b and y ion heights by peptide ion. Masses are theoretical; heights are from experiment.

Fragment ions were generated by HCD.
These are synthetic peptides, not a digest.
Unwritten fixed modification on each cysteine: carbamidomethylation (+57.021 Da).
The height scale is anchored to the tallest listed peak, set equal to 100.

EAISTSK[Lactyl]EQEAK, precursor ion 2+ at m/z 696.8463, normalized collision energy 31
147.1128 : 36.6 y1
201.0870 : 100.0 b2
218.1499 : 27.2 y2
314.1711 : 15.3 b3
347.1925 : 11.1 y3
475.2511 : 13.2 y4
496.7484 : 11.5 y8^2
588.2750 : 8.8 b10^2
589.2828 : 2.4 b6
596.8064 : 2.2 y10^2
604.2937 : 27.4 y5
623.7935 : 1.9 b11^2
632.3250 : 84.8 y11^2
789.3989 : 27.7 b7
804.4098 : 25.2 y6
891.4418 : 62.3 y7
918.4415 : 14.3 b8
992.4895 : 35.7 y8
1079.5215 : 80.4 y9
1192.6056 : 5.9 y10
1246.5797 : 4.8 b11
1263.6427 : 4.9 y11

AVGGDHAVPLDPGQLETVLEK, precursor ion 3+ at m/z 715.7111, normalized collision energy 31
147.1128 : 17.2 y1
171.1128 : 13.5 b2
228.1343 : 10.8 b3
276.1554 : 11.4 y2
285.1557 : 27.8 b4
295.1814 : 1.1 y5^2
354.1772 : 3.9 b8^2
389.2395 : 16.4 y3
402.7036 : 3.8 b9^2
459.2456 : 0.1 b10^2
488.3079 : 9.0 y4
508.7848 : 0.2 y9^2
516.7591 : 0.8 b11^2
537.2416 : 30.2 b6
557.3112 : 56.1 y10^2
565.2855 : 1.9 b12^2
589.3555 : 32.4 y5
593.7962 : 6.9 b13^2
608.2787 : 46.4 b7
614.8246 : 10.6 y11^2
657.8255 : 0.3 b14^2
671.3666 : 1.4 y12^2
707.3471 : 100.0 b8
714.3675 : 3.0 b15^2
718.3981 : 32.3 y6
719.8930 : 1.6 y13^2
804.3999 : 0.9 b9
829.4127 : 1.8 b17^2
831.4822 : 29.7 y7
917.4839 : 11.0 b10
935.4889 : 2.0 b19^2
959.5408 : 14.7 y8
1016.5623 : 59.8 y9
1032.5109 : 49.4 b11
1113.6150 : 25.7 y10
1186.5851 : 8.5 b13
1228.6420 : 3.3 y11
1314.6437 : 0.7 b14
1341.7261 : 0.3 y12
1438.7788 : 2.1 y13
1537.8472 : 0.8 y14

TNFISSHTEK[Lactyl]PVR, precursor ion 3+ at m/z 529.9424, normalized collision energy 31
175.1190 : 96.6 y1
186.1237 : 6.1 y3^2
216.0979 : 100.0 b2
274.1874 : 1.5 y2
286.1818 : 2.7 y4^2
363.1663 : 21.4 b3
371.2401 : 34.4 y3
444.7141 : 1.0 b8^2
469.7563 : 44.9 y7^2
476.2504 : 0.5 b4
509.2354 : 4.0 b9^2
513.2723 : 24.2 y8^2
556.7884 : 39.4 y9^2
571.3562 : 20.2 y4
613.3304 : 29.4 y10^2
650.3144 : 0.9 b6
686.8646 : 70.5 y11^2
700.3988 : 31.4 y5
743.8860 : 3.9 y12^2
787.3734 : 21.8 b7
801.4465 : 47.3 y6
938.5054 : 10.9 y7
1017.4636 : 3.8 b9
1025.5375 : 5.4 y8
1112.5695 : 29.2 y9
1225.6536 : 0.6 y10

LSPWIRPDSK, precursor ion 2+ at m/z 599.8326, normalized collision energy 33
147.1128 : 13.2 y1
201.1234 : 25.9 b2
234.1448 : 39.9 y2
446.2245 : 3.9 y4
451.2481 : 5.8 y7^2
499.7745 : 100.0 y8^2
543.2905 : 16.9 y9^2
602.3256 : 8.2 y5
715.4097 : 28.4 y6
753.4406 : 1.7 b6
901.4890 : 30.9 y7
965.5203 : 13.4 b8
998.5418 : 38.7 y8
1085.5739 : 4.9 y9

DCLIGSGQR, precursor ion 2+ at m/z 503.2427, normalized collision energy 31
175.1190 : 15.3 y1
276.0649 : 67.7 b2
303.1775 : 3.1 y2
360.1990 : 3.1 y3
389.1489 : 24.5 b3
447.2310 : 13.8 y4
504.2525 : 100.0 y5
559.2545 : 0.5 b5
617.3365 : 73.5 y6
730.4206 : 44.3 y7